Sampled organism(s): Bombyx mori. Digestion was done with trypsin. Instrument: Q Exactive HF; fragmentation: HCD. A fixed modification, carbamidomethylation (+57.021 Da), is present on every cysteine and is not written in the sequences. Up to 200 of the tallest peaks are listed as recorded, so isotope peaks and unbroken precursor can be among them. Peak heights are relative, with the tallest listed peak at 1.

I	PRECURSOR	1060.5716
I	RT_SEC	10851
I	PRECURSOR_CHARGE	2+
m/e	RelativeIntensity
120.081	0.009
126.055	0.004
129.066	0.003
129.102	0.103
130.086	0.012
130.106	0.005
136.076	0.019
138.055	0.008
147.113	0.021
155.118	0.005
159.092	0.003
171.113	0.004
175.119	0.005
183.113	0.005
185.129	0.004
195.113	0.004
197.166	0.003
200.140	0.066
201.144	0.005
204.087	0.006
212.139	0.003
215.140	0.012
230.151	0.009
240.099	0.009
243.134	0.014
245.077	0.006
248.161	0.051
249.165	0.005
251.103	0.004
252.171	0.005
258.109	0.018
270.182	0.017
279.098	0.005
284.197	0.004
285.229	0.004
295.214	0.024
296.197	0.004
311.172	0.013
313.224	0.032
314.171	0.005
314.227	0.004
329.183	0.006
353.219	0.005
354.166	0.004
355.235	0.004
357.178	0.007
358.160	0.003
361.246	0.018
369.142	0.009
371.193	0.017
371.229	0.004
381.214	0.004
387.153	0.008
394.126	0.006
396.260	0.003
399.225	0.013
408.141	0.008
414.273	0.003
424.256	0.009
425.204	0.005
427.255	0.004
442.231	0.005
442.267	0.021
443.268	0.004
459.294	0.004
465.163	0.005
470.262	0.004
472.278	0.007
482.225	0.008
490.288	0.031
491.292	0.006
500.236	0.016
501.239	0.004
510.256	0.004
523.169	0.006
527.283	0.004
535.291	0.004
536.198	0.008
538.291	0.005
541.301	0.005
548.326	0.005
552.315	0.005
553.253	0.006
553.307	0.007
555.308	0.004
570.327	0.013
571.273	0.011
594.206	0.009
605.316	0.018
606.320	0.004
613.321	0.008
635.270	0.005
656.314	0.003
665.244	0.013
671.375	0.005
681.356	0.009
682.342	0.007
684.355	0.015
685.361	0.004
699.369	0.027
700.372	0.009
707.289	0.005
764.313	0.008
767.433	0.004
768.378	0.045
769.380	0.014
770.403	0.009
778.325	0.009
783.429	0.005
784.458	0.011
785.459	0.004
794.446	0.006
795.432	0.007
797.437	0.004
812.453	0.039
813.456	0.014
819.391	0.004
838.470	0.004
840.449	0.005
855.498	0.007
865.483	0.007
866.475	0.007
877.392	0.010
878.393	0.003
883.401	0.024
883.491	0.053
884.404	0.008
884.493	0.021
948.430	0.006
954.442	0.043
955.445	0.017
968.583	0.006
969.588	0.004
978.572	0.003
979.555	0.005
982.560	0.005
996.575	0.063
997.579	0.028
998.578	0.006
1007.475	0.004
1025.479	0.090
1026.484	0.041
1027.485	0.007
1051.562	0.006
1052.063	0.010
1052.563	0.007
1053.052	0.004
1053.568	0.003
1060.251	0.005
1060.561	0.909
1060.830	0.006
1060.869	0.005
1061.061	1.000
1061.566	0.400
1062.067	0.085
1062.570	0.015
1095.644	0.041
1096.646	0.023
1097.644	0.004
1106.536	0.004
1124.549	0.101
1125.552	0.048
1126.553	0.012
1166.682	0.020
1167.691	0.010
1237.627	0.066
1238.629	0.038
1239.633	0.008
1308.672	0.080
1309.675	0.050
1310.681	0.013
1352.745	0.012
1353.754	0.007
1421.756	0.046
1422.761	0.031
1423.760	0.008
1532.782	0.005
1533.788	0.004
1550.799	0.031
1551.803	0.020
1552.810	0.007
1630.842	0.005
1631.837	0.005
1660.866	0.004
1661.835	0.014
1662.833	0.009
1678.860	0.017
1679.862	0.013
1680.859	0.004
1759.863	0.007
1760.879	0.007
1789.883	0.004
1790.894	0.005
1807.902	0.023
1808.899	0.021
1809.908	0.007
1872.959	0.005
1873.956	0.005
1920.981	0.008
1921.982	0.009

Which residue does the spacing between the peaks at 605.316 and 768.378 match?
The distance between the peaks is 163.062, which fits the residue mass of tyrosine (Y), 163.063.

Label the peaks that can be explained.
mz,ion
1061.061,parent++ isotope
1060.561,parent++
1061.566,parent++ 2nd isotope
129.102,y1-H2O+
1124.549,y10+
1025.479,y9+
1062.067,parent++ 3rd isotope
1308.672,y12+
200.140,b2+
1237.627,y11+
996.575,b9+
883.491,b8+
248.161,y2+
1309.675,y12+ isotope
1125.552,y10+ isotope
1421.756,y13+
768.378,y6+
954.442,y8+
1095.644,b10+
1026.484,y9+ isotope
812.453,b7+
1238.629,y11+ isotope
313.224,b3+
490.288,y4+
1422.761,y13+ isotope
1550.799,y14+
997.579,b9+ isotope
699.369,b6+
883.401,y7+
295.214,b3-H2O+
1096.646,b10+ isotope
1807.902,y16+
884.493,b8+ isotope
442.267,b4+
147.113,y1+
1808.899,y16+ isotope
1166.682,b11+
1551.803,y14+ isotope
136.076,immonium Y
361.246,y3+
258.109,internal EQ
605.316,y5+
371.193,internal IEQ
1678.860,y15+
955.445,y8+ isotope
500.236,internal IEQE
1661.835,y15-NH3+
769.380,y6+ isotope
813.456,b7+ isotope
243.134,internal IE
1679.862,y15+ isotope
570.327,b5+
1310.681,y12+ 2nd isotope
1352.745,b13+
215.140,internal IT
1126.553,y10+ 2nd isotope
130.086,y1-NH3+
784.458,a7+
1052.063,parent-H2O++ isotope
1167.691,b11+ isotope
240.099,internal EQ-H2O
369.142,internal EQE-H2O
681.356,b6-H2O+
230.151,y2-H2O+
700.372,b6+ isotope
424.256,b4-H2O+
1921.982,y17+ isotope
1662.833,y15-NH3+ isotope
408.141,internal YDE
1423.760,y13+ 2nd isotope
1920.981,y17+
884.404,y7+ isotope
387.153,internal EQE
1239.633,y11+ 2nd isotope
1809.908,y16+ 2nd isotope
682.342,b6-NH3+
1027.485,y9+ 2nd isotope
865.483,b8-H2O+
855.498,a8+
1353.754,b13+ isotope
1552.810,y14+ 2nd isotope
795.432,b7-NH3+
357.178,internal VAAD
1052.563,parent-H2O++ 2nd isotope
472.278,y4-H2O+
794.446,b7-H2O+
245.077,internal DE
491.292,y4+ isotope
394.126,internal DYD
1051.562,parent-H2O++
968.583,a9+
523.169,internal DYDE
998.578,b9+ 2nd isotope
279.098,internal DY
1630.842,b15+
314.171,internal ELA
130.106,y1-H2O+ isotope
671.375,a6+
465.163,internal ADYD
442.231,internal QELA
201.144,b2+ isotope
1532.782,y14-H2O+
548.326,b10++
1631.837,b15+ isotope
979.555,b9-NH3+
353.219,internal KIE-H2O
183.113,b2-NH3+
1873.956,b17+ isotope
1872.959,b17+
249.165,y2+ isotope
1790.894,y16-H2O+ isotope
552.315,b5-H2O+
1680.859,y15+ 2nd isotope
1789.883,y16-H2O+
284.197,internal AIV
355.235,internal AIVA
185.129,internal LA
606.320,y5+ isotope
296.197,b3-NH3+
785.459,a7+ isotope
1007.475,y9-H2O+
1097.644,b10+ 2nd isotope
1106.536,y10-H2O+
285.229,a3+
443.268,b4+ isotope
371.229,internal KIE
427.255,internal ELAI
501.239,internal IEQE isotope
251.103,internal DY-CO
314.227,b3+ isotope
969.588,a9+ isotope
171.113,internal VA
1533.788,y14-H2O+ isotope
978.572,b9-H2O+
358.160,internal DEI
414.273,a4+

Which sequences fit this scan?
AKIEQELAIVAADYDEITK - firm, 99%

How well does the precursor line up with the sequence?
By calculation the m/z is 1060.5597, which means an error of +11.2 ppm.